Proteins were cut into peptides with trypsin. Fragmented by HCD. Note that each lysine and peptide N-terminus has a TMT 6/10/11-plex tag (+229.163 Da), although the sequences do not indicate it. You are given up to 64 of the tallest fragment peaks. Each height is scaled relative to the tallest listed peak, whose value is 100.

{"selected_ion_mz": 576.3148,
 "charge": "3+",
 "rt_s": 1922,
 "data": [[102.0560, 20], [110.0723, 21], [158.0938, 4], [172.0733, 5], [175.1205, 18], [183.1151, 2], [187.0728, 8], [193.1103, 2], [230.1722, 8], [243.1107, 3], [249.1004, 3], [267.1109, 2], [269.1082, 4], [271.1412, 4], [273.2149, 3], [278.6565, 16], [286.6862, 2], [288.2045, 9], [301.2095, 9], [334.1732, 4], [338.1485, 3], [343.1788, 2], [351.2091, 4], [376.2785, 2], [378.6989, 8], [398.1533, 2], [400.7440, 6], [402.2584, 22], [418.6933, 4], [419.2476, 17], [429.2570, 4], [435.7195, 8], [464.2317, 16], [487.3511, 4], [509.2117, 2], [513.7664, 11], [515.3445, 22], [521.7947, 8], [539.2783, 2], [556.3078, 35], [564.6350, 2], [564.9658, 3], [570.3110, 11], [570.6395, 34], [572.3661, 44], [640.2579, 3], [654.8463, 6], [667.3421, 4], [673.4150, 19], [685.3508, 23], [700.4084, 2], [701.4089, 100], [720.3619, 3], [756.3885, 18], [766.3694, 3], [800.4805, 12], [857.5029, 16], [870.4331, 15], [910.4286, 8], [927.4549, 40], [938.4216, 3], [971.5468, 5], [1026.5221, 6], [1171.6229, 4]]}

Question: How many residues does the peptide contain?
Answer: Residue count: 14.

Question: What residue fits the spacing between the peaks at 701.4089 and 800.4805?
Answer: That is a gap of 99.0716, so it matches valine (V) (residue mass 99.0684).

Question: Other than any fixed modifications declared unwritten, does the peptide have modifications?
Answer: The answer is no.

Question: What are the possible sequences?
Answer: ATLGEVGNAEHMLR
Probability correct: 99%

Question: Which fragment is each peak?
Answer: 102.0560 Imm-E; 110.0723 Imm-H; 158.0938 y1-NH3; 172.0733 internal GN; 175.1205 y1; 187.0728 internal GE; 230.1722 cleaved tag; 243.1107 internal GNA; 249.1004 internal EH-H2O; 267.1109 internal EH; 269.1082 internal HM; 271.1412 internal VGN; 273.2149 a1; 278.6565 y4++; 288.2045 y2; 301.2095 b1; 334.1732 y5-H2O++; 338.1485 internal AEH; 343.1788 y5++; 378.6989 y6++; 398.1533 internal EHM; 402.2584 b2; 419.2476 y3; 435.7195 y7++; 464.2317 y8++; 487.3511 a3; 513.7664 y9++; 515.3445 b3; 539.2783 y4-NH3; 556.3078 y4; 570.3110 prec-H2O+++; 570.6395 prec-NH3+++; 572.3661 b4; 654.8463 b11++; 667.3421 y5-H2O; 673.4150 a5; 685.3508 y5; 701.4089 b5; 720.3619 b12++; 756.3885 y6; 800.4805 b6; 857.5029 b7; 870.4331 y7; 910.4286 y8-NH3; 927.4549 y8; 971.5468 b8; 1026.5221 y9; 1171.6229 b10

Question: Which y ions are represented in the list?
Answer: y1, y2, y3, y4, y5, y6, y7, y8 and y9.

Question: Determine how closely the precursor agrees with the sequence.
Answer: The calculated m/z comes out at 576.3084, for an error of +11.0 ppm.

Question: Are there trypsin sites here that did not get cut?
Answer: No site was missed.

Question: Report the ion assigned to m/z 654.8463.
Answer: That peak, m/z 654.8463, is b11++: the first 11 residues (ATLGEVGNAEH), charge 2+.